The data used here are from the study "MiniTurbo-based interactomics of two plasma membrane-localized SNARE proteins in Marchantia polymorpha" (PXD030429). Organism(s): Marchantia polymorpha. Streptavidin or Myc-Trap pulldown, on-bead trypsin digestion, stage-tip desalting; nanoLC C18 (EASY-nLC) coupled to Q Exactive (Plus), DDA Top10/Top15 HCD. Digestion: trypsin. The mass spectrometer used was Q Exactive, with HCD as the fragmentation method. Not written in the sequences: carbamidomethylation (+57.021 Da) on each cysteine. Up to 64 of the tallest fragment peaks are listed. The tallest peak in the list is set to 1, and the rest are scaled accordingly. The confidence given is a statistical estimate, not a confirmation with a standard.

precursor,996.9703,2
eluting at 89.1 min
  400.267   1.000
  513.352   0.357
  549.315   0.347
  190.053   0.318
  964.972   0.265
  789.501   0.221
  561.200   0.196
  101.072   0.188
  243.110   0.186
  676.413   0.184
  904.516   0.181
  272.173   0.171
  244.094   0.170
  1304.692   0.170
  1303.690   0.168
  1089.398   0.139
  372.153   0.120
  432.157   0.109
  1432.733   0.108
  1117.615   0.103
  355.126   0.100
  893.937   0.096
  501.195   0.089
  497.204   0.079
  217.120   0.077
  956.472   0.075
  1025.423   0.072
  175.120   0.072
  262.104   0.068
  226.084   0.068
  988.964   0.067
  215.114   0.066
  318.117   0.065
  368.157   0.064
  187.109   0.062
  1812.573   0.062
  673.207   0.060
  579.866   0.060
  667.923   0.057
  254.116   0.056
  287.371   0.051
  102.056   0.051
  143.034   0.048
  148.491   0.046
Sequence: (ac)-M(ox)QNEEGENVDLYIPRK 0.99
Chemical formula: C84H133N23O31S
Theoretical neutral mass: 1991.9259 Da
Mass error: +0.1 ppm
Backbone bonds with an ion: 11 of 15
Residues whose order the peaks leave open: G6-E7, N8-V9, P14-K16
Fragment annotation:
  400.267   1.000 "y3"
  513.352   0.357 "y4"
  549.315   0.347 "unknown"
  190.053   0.318 "b1"
  964.972   0.265 "parent-CH4SO++"
  789.501   0.221 "y6"
  561.200   0.196 "b4"
  101.072   0.188 "imm Q"
  243.110   0.186 "int QN"
  676.413   0.184 "y5"
  904.516   0.181 "y7"
  272.173   0.171 "unknown"
  244.094   0.170 "int NE"
  1304.692   0.170 "y11 iso1"
  1303.690   0.168 "y11"
  1089.398   0.139 "b9"
  372.153   0.120 "int QNE"
  432.157   0.109 "b3"
  1432.733   0.108 "y12"
  1117.615   0.103 "y9"
  355.126   0.100 "unknown"
  893.937   0.096 "y15-NH3++"
  501.195   0.089 "int QNEE"
  497.204   0.079 "unknown"
  217.120   0.077 "unknown"
  956.472   0.075 "unknown"
  1025.423   0.072 "b9-CH4SO"
  175.120   0.072 "unknown"
  262.104   0.068 "unknown"
  226.084   0.068 "int NE-H2O"
  988.964   0.067 "unknown"
  215.114   0.066 "int QN-CO"
  318.117   0.065 "b2"
  368.157   0.064 "b3-CH4SO"
  187.109   0.062 "unknown"
  1812.573   0.062 "unknown"
  673.207   0.060 "b5-NH3"
  579.866   0.060 "unknown"
  667.923   0.057 "unknown"
  254.116   0.056 "b2-CH4SO"
  287.371   0.051 "unknown"
  102.056   0.051 "imm E"
  143.034   0.048 "unknown"
  148.491   0.046 "unknown"